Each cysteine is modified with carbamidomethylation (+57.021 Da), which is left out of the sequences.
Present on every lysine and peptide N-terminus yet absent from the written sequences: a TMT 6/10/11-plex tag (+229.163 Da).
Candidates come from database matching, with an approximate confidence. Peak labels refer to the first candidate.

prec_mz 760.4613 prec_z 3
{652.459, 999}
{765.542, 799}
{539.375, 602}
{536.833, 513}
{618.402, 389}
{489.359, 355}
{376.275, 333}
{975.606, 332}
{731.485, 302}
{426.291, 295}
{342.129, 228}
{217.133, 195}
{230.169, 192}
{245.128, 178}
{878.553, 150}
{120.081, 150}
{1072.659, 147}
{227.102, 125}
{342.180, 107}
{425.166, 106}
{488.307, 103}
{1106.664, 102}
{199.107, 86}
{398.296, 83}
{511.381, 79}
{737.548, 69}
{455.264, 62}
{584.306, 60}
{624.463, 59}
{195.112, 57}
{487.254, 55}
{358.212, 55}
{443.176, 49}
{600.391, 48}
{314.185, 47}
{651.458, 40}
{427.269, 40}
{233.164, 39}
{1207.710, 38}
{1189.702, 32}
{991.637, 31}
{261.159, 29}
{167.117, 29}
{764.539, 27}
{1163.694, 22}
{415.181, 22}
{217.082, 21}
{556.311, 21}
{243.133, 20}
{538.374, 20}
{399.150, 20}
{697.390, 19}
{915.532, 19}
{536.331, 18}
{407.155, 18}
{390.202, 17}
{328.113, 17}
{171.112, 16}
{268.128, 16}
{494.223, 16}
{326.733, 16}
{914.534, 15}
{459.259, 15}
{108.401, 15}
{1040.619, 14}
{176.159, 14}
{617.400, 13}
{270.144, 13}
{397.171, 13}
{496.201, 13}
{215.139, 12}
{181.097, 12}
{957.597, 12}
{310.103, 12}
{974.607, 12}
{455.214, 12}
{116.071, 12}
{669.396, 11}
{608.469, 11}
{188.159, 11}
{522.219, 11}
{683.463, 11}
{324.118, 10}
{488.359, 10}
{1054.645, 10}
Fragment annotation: y1 = 376.275 | y2 = 489.359 | y3 = 618.402 | y4 = 731.485 | y5 = 878.553 | y6 = 975.606 | y6++ = 488.307 | y7 = 1072.659 | y7++ = 536.833 | b2 = 426.291 | b3 = 539.375 | b4 = 652.459 | b5 = 765.542 | b7 = 991.637 | b8 = 1106.664 | b9 = 1207.710 | y3-H2O = 600.391 | y6-H2O = 957.597 | y7-H2O = 1054.645 | b9-H2O = 1189.702 | a2 = 398.296 | a3 = 511.381 | a4 = 624.463 | a5 = 737.548 | int(PP-CO) = 167.117 | int(TP-CO) = 171.112 | int(TP-H2O) = 181.097 | int(PP) = 195.112 | int(TP) = 199.107 | int(LE-CO) = 215.139 | int(DT) = 217.082 | int(PF-CO) = 217.133 | int(PE) = 227.102 | int(FL-CO) = 233.164 | int(LE) = 243.133 | int(PF) = 245.128 | int(FL) = 261.159 | int(PED-H2O) = 324.118 | int(PED) = 342.129 | int(PPF) = 342.180 | int(PFL) = 358.212 | int(FLE) = 390.202 | int(PEDT) = 443.176 | int(LPED) = 455.214 | int(PPFL) = 455.264 | int(PFLE) = 487.254 | int(PPFLE) = 584.306 | int(PPFLEL) = 697.390 | imm(F) = 120.081 | intact tag = 230.169
Putative IDs:
- PVILLPEDTPPFLELK (99%)
Mods: only the fixed ones
Precursor mass error: +1.2 ppm
Matched intensity: 92%
Bonds covered: 13 of 15
Protein: DNA mismatch repair protein Msh6 (MSH6, P52701)
Species: Homo sapiens
Precursor neutral mass: 2278.362 Da
Order not shown by the fragments: P1-V2, P6-E7

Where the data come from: The sample was obtained from Homo sapiens. Digested with trypsin. Data were collected with HCD fragmentation on Q Exactive.